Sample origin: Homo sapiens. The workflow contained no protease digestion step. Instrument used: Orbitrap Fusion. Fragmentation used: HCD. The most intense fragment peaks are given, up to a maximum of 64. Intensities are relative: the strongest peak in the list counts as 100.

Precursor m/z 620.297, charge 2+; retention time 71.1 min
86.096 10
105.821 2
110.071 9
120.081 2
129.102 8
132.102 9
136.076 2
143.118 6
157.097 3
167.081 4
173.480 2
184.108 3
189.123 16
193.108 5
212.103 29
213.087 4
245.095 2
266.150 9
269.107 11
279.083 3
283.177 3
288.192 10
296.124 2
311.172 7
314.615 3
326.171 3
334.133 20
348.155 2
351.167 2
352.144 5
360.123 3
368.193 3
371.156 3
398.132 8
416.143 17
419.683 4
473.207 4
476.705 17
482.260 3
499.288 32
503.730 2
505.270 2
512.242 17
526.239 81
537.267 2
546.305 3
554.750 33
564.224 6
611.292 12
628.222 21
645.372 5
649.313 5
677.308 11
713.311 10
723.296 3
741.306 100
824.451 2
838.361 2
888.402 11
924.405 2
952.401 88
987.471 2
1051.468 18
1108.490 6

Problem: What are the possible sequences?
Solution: {"HMM(+15.99)PDLPNVGL": "probable, 95%"}

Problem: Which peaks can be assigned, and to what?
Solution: 132.102 y1, 189.123 y2, 288.192 y3, 499.288 y5, 824.451 y8, 269.107 b2, 416.143 b3, 628.222 b5, 314.615 b5++, 741.306 b6, 371.156 b6++, 838.361 b7, 419.683 b7++, 952.401 b8, 476.705 b8++, 1051.468 b9, 526.239 b9++, 1108.490 b10, 554.750 b10++, 482.260 y5-NH3, 352.144 b3-CH4SO, 398.132 b3-H2O, 564.224 b5-CH4SO, 677.308 b6-CH4SO, 723.296 b6-H2O, 888.402 b8-CH4SO, 987.471 b9-CH4SO, 713.311 a6, 924.405 a8, 611.292 p-H2O++, 129.102 internal-VG-CO, 157.097 internal-VG, 184.108 internal-PN-CO, 212.103 internal-PN, 213.087 internal-PD, 245.095 internal-M(+15.99)P, 279.083 internal-MM(+15.99), 311.172 internal-PNV, 326.171 internal-PDL, 360.123 internal-M(+15.99)PD, 368.193 internal-PNVG, 473.207 internal-M(+15.99)PDL, 537.267 internal-PDLPN, 86.096 imm L/I, 110.071 imm H